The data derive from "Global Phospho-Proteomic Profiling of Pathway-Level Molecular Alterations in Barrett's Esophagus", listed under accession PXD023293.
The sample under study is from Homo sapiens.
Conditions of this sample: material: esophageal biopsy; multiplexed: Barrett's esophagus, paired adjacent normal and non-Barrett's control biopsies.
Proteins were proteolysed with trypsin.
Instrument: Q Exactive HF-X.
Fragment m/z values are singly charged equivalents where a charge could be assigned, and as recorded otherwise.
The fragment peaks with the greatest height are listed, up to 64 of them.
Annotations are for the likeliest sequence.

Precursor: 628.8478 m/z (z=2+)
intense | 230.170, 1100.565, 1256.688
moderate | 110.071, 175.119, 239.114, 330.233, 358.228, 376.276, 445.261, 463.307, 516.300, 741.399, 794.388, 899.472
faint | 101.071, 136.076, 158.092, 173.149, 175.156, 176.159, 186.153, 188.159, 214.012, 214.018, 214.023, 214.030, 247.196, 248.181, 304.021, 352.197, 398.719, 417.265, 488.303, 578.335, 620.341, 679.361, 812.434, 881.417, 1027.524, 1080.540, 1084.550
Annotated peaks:
imm Q 101.071
imm Y 136.076
tag ion 230.170
a1 330.233
b1 358.228
y1 376.276
a2 417.265
b2 445.261
y2 463.307
a3 488.303
b3 516.300
y3 578.335
p-NH3^2 620.341
b4 679.361
y4 741.399
b5 794.388
y5 812.434
b6 881.417
y6 899.472
p 1256.688
Match: (tmt)-QSAYDSK(tmt) (99%)
Modifications: a TMT 6/10/11-plex tag on the N-terminus and a TMT 6/10/11-plex tag on K7
Monoisotopic mass: 1255.6814 Da
Error: -0.3 ppm
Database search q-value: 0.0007
Observed mass: 1255.681 Da